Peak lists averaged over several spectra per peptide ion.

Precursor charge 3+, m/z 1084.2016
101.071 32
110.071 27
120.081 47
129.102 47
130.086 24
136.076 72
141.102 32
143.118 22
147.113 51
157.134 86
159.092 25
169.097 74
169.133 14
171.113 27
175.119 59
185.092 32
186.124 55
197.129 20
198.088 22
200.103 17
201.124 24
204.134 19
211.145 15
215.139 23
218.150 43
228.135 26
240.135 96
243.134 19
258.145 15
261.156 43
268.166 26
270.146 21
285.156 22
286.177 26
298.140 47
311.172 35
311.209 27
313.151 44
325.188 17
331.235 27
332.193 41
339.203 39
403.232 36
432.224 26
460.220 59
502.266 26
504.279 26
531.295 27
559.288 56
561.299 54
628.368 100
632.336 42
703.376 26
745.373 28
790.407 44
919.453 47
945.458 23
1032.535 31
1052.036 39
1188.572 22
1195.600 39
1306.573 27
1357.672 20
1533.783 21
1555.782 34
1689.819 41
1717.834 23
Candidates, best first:
  PSGAFVWTTYAALQSLQAGLN[Deamidated]QSDDPAEIAK (90%)
Modifications: deamidation on N21
Elemental formula: C145H220N36O49
Share of listed intensity explained: 36%
Cleavages seen: 10 of 30
Source protein: Leu/Ile/Val-binding protein (livJ, P0AD96)
Residues: 295-325
Species: Escherichia coli
Peak annotations: 147.113 is y1+, 218.150 is y2+, 331.235 is y3+, 628.368 is y6+, 945.458 is y9+, 185.092 is b2+, 313.151 is b4+, 460.220 is b5+, 559.288 is b6+, 745.373 is b7+, 129.102 is y1-H2O+, 130.086 is y1-NH3+, 201.124 is y2-NH3+, 285.156 is a4+, 432.224 is a5+, 531.295 is a6+, 298.140 is PAE internal, 101.071 is imm. Q, 120.081 is imm. F, 136.076 is imm. Y, 159.092 is imm. W

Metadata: Source species: Escherichia coli. Fragmented using HCD.